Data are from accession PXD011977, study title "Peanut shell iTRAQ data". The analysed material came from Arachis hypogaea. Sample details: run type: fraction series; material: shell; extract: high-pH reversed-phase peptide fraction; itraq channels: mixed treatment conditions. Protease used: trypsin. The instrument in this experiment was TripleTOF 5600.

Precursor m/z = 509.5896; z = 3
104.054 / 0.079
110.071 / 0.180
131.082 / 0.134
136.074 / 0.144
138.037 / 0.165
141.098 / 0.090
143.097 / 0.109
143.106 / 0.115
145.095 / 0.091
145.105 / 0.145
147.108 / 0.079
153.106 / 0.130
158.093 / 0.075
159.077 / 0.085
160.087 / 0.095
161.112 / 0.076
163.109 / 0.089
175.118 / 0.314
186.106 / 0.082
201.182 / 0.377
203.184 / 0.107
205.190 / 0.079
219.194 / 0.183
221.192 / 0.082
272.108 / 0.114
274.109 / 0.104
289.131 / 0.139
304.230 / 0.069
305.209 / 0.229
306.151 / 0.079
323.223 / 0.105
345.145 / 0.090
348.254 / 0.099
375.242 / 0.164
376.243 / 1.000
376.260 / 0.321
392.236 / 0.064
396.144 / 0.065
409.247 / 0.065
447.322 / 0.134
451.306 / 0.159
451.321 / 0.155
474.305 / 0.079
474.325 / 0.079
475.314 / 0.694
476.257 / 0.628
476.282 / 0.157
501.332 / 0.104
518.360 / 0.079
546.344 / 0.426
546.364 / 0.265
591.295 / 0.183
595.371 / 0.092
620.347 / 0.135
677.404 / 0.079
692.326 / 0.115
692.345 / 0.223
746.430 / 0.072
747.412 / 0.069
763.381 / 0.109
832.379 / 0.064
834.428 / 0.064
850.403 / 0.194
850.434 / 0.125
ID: [iTRAQ8plex]-AVAMSATDGLMR [confident]
Intensity explained: 45%; Cleavages seen: 9 of 11; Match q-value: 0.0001; Precursor neutral mass: 1525.747 Da; Order taken from the database: G9-M11
What each peak is: 104.054 -> imm M | 131.082 -> internal SA-CO | 158.093 -> y1-NH3 | 159.077 -> internal SA | 175.118 -> y1 | 289.131 -> y2-NH3 | 348.254 -> a1 | 376.243 -> b1 | 447.322 -> a2 | 475.314 -> b2 | 476.257 -> y4 | 518.360 -> a3 | 546.364 -> b3 | 591.295 -> y5 | 677.404 -> b4 | 692.345 -> y6 | 746.430 -> b5-H2O | 763.381 -> y7 | 850.403 -> y8